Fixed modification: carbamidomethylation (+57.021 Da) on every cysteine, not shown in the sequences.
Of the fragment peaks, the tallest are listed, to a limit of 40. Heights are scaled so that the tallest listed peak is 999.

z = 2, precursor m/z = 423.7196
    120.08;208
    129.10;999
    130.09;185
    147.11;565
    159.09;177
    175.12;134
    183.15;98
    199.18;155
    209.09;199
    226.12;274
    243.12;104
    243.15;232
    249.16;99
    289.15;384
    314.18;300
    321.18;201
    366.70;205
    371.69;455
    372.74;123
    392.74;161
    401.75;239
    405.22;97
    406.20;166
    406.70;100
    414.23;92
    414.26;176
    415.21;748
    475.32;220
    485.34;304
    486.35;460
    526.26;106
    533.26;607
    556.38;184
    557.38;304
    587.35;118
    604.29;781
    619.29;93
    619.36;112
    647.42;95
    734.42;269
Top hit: NKAPDSSK (confidence 0.99)
PTMs: none
Formula: C34H59N11O14
Calculated mass: 845.4243 Da
Explained intensity: 49%
Cleavages seen: 5 of 7
Precursor neutral mass: 845.425 Da
Matched peaks:
    120.08;208 = unknown
    129.10;999 = y1-H2O+
    130.09;185 = y1-NH3+
    147.11;565 = y1+
    159.09;177 = unknown
    175.12;134 = unknown
    183.15;98 = unknown
    199.18;155 = unknown
    209.09;199 = unknown
    226.12;274 = b2-NH3+
    243.12;104 = unknown
    243.15;232 = b2+
    249.16;99 = unknown
    289.15;384 = unknown
    314.18;300 = b3+
    321.18;201 = y3+
    366.70;205 = y7++
    371.69;455 = unknown
    372.74;123 = unknown
    392.74;161 = unknown
    401.75;239 = unknown
    405.22;97 = unknown
    406.20;166 = unknown
    406.70;100 = unknown
    414.23;92 = unknown
    414.26;176 = unknown
    415.21;748 = parent-NH3++
    475.32;220 = unknown
    485.34;304 = unknown
    486.35;460 = unknown
    526.26;106 = b5+
    533.26;607 = y5+
    556.38;184 = unknown
    557.38;304 = unknown
    587.35;118 = unknown
    604.29;781 = y6+
    619.29;93 = unknown
    619.36;112 = unknown
    647.42;95 = unknown
    734.42;269 = unknown

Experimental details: Recorded for this sample: run type: standard. Frag. method: HCD. Source: synthetic peptides.